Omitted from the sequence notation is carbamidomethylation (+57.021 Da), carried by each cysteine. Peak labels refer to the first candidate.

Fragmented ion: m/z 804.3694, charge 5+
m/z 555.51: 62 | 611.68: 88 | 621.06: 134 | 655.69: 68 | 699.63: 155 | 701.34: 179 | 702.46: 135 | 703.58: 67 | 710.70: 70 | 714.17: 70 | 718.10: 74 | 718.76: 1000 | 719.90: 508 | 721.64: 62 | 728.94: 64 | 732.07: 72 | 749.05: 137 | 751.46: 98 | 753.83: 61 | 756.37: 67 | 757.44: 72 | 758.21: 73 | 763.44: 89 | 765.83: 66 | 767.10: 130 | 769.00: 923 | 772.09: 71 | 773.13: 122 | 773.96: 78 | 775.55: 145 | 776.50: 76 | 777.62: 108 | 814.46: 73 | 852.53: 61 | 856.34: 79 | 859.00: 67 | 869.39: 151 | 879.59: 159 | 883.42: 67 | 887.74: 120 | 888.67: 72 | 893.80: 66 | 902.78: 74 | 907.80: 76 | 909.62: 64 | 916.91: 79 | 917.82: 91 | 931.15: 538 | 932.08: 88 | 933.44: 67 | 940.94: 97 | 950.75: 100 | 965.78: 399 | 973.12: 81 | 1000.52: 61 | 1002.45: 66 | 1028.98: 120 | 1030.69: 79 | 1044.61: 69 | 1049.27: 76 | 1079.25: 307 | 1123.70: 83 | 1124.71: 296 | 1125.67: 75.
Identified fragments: 869.39 y7, 749.05 y13 2+, 950.75 y17 2+, 1079.25 y19 2+, 1002.45 b9, 931.15 b16 2+
Sequence: SASQDRLEDVTTHHPWPCSTSQ[Deamidated]DALSQLGQEGWHR
Confidence: very low, 35%
Alternatives: SASQDRLEDVTTHHPWPCSTSQDALSQLGQEGWHR selected as M+1 (very low, 15%); SASQ[Deamidated]DRLEDVTTHHPWPCSTSQDALSQLGQEGWHR (very low, 15%); SASQDRLEDVTTHHPWPCSTSQDALSQ[Deamidated]LGQEGWHR (very low, 15%)

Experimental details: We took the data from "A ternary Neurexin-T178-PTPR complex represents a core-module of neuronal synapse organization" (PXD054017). Organisms in this study: Mus musculus and Rattus norvegicus. The sample: material: brain membrane fraction; treatment: affinity purification with anti-RTN4R; method: Orbitrap Elite, CID top10. Enzyme used for proteolysis: trypsin. Fragments were measured at unit resolution, so match them within 0.5 m/z.